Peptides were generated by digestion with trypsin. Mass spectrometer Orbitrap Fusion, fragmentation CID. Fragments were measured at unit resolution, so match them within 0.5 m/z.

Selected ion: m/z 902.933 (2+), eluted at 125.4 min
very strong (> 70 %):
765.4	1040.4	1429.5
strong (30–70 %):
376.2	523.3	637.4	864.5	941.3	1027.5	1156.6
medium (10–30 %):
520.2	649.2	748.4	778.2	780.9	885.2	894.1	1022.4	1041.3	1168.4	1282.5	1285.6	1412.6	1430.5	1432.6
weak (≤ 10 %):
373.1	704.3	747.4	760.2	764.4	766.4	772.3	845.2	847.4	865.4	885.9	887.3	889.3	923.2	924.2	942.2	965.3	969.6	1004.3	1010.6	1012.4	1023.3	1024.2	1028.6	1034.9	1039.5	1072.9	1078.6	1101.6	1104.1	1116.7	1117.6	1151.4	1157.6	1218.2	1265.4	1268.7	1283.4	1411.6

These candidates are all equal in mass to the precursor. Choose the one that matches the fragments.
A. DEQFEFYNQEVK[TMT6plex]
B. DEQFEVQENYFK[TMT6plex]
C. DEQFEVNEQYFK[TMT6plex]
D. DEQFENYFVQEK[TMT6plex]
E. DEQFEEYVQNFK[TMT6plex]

E; DEQFEEYVQNFK[TMT6plex]. Matching the b and y ions to the spectrum gives 10 for A, 13 for B, 13 for C, 10 for D and 20 for E.

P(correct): 0.99
Peak assignments:
- 1040.4: b8
- 765.4: y4
- 1429.5: b11
- 637.4: y3
- 376.2: y1
- 1027.5: y6
- 864.5: y5
- 523.3: y2
- 1156.6: y7
- 941.3: b7
- 1282.5: b10
- 778.2: b6
- 1168.4: b9
- 894.1: p-H2O 2+
- 1285.6: y8
- 649.2: b5
- 1022.4: b8-H2O
- 748.4: y4-NH3
- 780.9: y10 2+
- 1432.6: y9
- 520.2: b4
- 1430.5: b11 iso1
- 1412.6: b11-NH3
- 1041.3: b8 iso1
- 1265.4: b10-NH3
- 923.2: b7-H2O
- 766.4: y4 iso1
- 1028.6: y6 iso1
- 760.2: b6-H2O
- 1411.6: b11-H2O
- 1010.6: y6-NH3
- 373.1: b3
- 1157.6: y7 iso1
- 747.4: y4-H2O
- 847.4: y5-NH3
- 942.2: b7 iso1
- 1151.4: b9-NH3
- 1283.4: b10 iso1
- 1012.4: a8
- 865.4: y5 iso1